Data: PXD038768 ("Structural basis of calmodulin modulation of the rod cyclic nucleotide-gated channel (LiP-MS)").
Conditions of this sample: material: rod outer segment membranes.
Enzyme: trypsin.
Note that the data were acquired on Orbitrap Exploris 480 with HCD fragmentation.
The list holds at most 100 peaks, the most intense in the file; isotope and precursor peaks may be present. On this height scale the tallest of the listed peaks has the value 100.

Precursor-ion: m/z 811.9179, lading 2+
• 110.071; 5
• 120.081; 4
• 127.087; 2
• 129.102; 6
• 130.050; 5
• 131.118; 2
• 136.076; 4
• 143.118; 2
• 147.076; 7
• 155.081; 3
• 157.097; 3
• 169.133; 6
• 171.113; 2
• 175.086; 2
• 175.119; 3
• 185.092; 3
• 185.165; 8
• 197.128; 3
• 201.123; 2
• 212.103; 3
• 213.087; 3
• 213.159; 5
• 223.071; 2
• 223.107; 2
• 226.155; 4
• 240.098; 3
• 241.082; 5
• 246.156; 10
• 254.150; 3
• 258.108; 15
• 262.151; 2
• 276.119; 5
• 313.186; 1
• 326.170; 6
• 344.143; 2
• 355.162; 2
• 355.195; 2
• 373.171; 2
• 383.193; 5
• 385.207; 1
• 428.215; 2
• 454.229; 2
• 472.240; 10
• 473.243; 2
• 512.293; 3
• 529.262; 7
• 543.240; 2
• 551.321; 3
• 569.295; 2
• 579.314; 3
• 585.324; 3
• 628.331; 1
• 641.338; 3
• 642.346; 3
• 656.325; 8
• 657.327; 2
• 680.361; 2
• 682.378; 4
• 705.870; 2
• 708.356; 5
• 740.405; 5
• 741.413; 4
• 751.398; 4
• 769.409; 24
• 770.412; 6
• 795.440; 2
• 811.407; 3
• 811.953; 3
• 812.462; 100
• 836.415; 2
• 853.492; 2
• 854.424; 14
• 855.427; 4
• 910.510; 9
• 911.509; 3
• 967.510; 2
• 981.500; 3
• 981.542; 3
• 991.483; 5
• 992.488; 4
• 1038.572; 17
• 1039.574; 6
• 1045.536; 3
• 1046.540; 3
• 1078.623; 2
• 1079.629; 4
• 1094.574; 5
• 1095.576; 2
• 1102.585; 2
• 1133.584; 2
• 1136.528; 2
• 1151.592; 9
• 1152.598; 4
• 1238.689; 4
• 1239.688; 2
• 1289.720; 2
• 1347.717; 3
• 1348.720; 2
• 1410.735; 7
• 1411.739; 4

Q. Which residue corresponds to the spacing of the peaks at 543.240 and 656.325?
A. The observed gap, 113.085, agrees with the residue mass of leucine or isoleucine (L/I), 113.084.

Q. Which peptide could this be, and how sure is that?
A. SPKDDLLPDLGPVEQ (confidence 99%)

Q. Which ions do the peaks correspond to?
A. 130.050 y1-17; 147.076 y1; 157.097 a2; 185.092 b2; 254.150 internal-GPV; 258.108 y2-18; 276.119 y2; 313.186 b3; 326.170 internal-LPD; 344.143 internal-DDL; 383.193 internal-PDLG; 385.207 b7^2+; 428.215 b4; 454.229 y4-18; 472.240 y4; 473.243 y4 isotope; 529.262 y5; 543.240 b5; 569.295 internal-PKDDL; 579.314 internal-PDLGPV; 628.331 a6; 656.325 b6; 657.327 b6 isotope; 682.378 internal-PKDDLL; 741.413 a7; 751.398 b7-18; 769.409 b7; 770.412 b7 isotope; 836.415 y8-18; 854.424 y8; 855.427 y8 isotope; 967.510 y9; 1094.574 b10; 1095.576 b10 isotope; 1133.584 b11-18; 1151.592 b11; 1152.598 b11 isotope; 1347.717 b13; 1348.720 b13 isotope

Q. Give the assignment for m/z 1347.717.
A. The identity of the m/z 1347.717 peak is b13: the first 13 residues (SPKDDLLPDLGPV), charge 1+.

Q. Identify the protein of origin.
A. Retinal-specific phospholipid-transporting ATPase ABCA4 (ABCA4, F1MWM0), residues 2171 to 2185.

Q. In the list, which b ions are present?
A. b2, b3, b4, b5, b6, b7, b10, b11 and b13.

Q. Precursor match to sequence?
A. The m/z should be 811.9172 in theory, so the error is +0.8 ppm.